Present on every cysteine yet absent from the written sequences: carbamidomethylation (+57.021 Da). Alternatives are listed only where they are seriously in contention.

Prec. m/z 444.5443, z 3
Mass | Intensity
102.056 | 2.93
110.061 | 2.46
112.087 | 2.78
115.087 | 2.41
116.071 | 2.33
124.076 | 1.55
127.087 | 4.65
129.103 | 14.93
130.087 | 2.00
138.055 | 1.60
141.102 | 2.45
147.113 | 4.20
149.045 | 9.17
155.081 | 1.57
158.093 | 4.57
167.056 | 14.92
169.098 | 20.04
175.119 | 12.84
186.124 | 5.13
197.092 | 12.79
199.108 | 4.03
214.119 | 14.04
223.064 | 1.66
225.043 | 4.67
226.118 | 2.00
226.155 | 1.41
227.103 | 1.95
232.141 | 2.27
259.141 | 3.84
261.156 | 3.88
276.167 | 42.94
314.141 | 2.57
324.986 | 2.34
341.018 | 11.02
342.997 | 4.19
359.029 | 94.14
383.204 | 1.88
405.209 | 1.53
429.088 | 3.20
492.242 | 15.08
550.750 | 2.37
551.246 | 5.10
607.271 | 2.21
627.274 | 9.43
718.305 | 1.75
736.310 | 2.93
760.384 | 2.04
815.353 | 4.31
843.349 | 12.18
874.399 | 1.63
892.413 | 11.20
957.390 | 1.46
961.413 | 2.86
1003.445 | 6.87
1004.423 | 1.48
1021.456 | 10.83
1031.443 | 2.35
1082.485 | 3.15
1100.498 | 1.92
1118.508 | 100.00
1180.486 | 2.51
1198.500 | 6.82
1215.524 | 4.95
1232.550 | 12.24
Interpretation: VNPEREDSETR (prob. 0.99)
Mods: none
Assignments:
- imm(E), 102.056
- imm(R-NH3), 112.087
- y1-NH3, 158.093
- y1, 175.119
- a2, 186.124
- b2-NH3, 197.092
- int PE-CO, 199.108
- b2, 214.119
- int PE, 227.103
- y2-NH3, 259.141
- y2, 276.167
- int PER, 383.204
- y3, 405.209
- y4, 492.242
- y9-H2O 2+, 550.750
- y9-NH3 2+, 551.246
- y5, 607.271
- int PERED, 627.274
- y6-H2O, 718.305
- y6, 736.310
- y7-H2O, 874.399
- y7, 892.413
- y8-H2O, 1003.445
- y8-NH3, 1004.423
- y8, 1021.456
- y9-H2O, 1100.498
- y9, 1118.508
- y10-NH3, 1215.524
- y10, 1232.550

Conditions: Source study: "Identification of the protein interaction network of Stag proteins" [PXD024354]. The sample under study is from Homo sapiens. Experimental condition: strain: HCT116 RAD21-mAID-mClover OsTIR1; material: chromatin-bound protein immunoprecipitate. The digestion used trypsin. Instrument: Q Exactive. Peaks come from MaxQuant's processed lists, in which most multiply charged fragments are given as 1+.